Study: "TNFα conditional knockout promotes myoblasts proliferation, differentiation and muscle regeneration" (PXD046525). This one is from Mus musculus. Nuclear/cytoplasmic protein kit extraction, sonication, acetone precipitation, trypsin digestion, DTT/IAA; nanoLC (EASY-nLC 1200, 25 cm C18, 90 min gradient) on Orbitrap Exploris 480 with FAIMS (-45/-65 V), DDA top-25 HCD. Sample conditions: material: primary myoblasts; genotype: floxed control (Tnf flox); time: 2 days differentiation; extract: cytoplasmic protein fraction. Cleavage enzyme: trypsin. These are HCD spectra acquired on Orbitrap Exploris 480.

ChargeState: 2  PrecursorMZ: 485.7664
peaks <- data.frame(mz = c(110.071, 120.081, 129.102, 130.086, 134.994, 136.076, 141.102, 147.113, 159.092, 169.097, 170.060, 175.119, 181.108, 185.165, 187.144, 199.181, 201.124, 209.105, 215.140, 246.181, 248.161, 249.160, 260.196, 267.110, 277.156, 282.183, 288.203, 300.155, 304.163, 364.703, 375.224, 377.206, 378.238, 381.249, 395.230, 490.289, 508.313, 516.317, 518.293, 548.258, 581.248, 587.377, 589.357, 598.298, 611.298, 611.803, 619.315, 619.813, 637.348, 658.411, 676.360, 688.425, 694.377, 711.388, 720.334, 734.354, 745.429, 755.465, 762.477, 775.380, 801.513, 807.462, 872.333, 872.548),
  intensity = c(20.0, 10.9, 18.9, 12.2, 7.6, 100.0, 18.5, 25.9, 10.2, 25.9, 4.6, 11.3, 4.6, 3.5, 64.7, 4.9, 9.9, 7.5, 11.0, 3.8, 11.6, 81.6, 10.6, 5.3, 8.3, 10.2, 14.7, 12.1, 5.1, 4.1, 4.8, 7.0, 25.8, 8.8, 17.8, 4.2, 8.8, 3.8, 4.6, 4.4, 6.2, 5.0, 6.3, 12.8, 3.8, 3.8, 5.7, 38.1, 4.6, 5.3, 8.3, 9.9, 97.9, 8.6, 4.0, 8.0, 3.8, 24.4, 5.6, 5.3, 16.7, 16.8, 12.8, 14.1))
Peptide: YIGEIFTK
Confidence in the match: near certain
Mods: none
Precursor mass error: +1.1 ppm
Matched intensity: 44%
Bond coverage: 6 of 7
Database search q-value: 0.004
Observed mass: 969.518 Da
Termini: one end was not made by the enzyme
Residues whose order the peaks leave open: G3-E4
Peak annotations: 120.081 is immonium F, 129.102 is y1-H2O, 130.086 is y1-NH3, 136.076 is immonium Y, 147.113 is y1, 248.161 is y2, 249.160 is a2, 277.156 is b2, 300.155 is IGE internal, 395.230 is y3, 508.313 is y4, 694.377 is y6, 807.462 is y7